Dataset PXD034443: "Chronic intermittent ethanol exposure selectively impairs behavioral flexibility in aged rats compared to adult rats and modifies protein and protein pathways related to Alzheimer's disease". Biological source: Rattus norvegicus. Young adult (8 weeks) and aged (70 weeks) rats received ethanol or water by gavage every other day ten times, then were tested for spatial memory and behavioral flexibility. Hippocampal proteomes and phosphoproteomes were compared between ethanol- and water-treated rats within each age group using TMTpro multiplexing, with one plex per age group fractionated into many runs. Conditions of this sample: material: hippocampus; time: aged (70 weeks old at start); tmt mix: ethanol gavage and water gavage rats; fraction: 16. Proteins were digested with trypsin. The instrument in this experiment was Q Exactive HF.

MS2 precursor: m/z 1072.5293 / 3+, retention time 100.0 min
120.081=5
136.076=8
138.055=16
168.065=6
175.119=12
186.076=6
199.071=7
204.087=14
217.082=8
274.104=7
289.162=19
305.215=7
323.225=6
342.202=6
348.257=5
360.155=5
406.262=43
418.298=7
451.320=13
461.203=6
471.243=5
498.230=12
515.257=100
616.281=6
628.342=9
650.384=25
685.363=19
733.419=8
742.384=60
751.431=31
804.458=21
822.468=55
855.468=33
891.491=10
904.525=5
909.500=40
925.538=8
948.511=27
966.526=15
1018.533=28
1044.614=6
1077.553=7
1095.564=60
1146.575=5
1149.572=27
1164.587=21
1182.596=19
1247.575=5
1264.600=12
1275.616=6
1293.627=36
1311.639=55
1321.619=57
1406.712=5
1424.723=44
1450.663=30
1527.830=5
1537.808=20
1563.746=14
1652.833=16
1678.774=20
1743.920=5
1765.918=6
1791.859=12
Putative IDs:
  (+304.21)-TPFTASGESEILDLEGDMYLGGLPENR | very high, 99%
Mass error: -0.1 ppm; Matched intensity: 89%; Backbone bonds with an ion: 24 of 26; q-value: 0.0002
Explained peaks: 120.081 (F immonium) | 136.076 (Y immonium) | 175.119 (y1) | 199.071 (internal ES-H2O) | 217.082 (internal ES) | 274.104 (internal SGE) | 289.162 (y2) | 305.215 (tag ion) | 342.202 (internal ILD) | 406.262 (b1) | 471.243 (internal EILD) | 498.230 (y4-NH3) | 515.257 (y4) | 628.342 (y5) | 650.384 (b3) | 685.363 (y6) | 733.419 (b4-H2O) | 742.384 (y7) | 751.431 (b4) | 804.458 (b5-H2O) | 822.468 (b5) | 855.468 (y8) | 891.491 (b6-H2O) | 909.500 (b6) | 948.511 (b7-H2O) | 966.526 (b7) | 1018.533 (y9) | 1077.553 (b8-H2O) | 1095.564 (b8) | 1149.572 (y10) | 1164.587 (b9-H2O) | 1182.596 (b9) | 1247.575 (y11-NH3) | 1264.600 (y11) | 1293.627 (b10-H2O) | 1311.639 (b10) | 1321.619 (y12) | 1406.712 (b11-H2O) | 1424.723 (b11) | 1450.663 (y13) | 1537.808 (b12) | 1563.746 (y14) | 1652.833 (b13) | 1678.774 (y15) | 1765.918 (b14) | 1791.859 (y16)